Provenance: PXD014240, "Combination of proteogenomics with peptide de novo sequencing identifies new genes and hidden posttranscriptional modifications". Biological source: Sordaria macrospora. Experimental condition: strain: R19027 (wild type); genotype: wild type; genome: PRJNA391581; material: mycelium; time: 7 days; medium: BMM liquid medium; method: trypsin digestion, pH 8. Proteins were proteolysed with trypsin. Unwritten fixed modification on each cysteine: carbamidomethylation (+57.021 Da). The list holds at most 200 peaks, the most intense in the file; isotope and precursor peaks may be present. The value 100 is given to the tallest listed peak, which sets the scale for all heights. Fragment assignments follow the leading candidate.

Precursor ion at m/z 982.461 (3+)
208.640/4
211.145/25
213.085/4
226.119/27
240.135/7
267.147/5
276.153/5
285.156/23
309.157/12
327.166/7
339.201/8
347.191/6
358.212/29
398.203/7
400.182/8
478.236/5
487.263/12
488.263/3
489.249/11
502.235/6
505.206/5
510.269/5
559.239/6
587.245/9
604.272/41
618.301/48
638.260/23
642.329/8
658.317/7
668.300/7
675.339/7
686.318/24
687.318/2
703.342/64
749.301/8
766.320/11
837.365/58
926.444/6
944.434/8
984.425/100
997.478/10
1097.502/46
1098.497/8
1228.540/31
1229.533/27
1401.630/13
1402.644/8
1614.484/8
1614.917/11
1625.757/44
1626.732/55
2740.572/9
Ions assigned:
y2 +EK	276.153
y3 +A	347.191
y4 +M	478.236
y5 +C	638.260
y6 +Q	766.320
y7 +A	837.365
y8 +F	984.425
y9 +L	1097.502
y10 +M	1228.540
y14	1625.757
b3 +NAV	285.156
b4 +D	400.182
b6 +FG	604.272
b7 +V	703.342
y6-NH3	749.301
b3-H2O	267.147
b6-NH3	587.245
b7-NH3	686.318
internal-PL	211.145
internal-PQ	226.119
internal-PQT-H2O	309.157
internal-PQT	327.166
internal-PLF	358.212
internal-PQTA	398.203
internal-PLFM	489.249
internal-PQTAML	642.329
b7-NH3+i	687.318
y9+i	1098.497
y10+i	1229.533
Peptide candidates:
1. NAVDFGVPLFMEPQTAMLFAQCMAEK	0.99
Theoretical neutral mass: 2944.3632 Da | Intensity explained: 73% | Measured neutral mass: 2944.361 Da | Order not shown by the fragments: N1-V3, F5-G6, P8-E12, P13-A16, E25-K26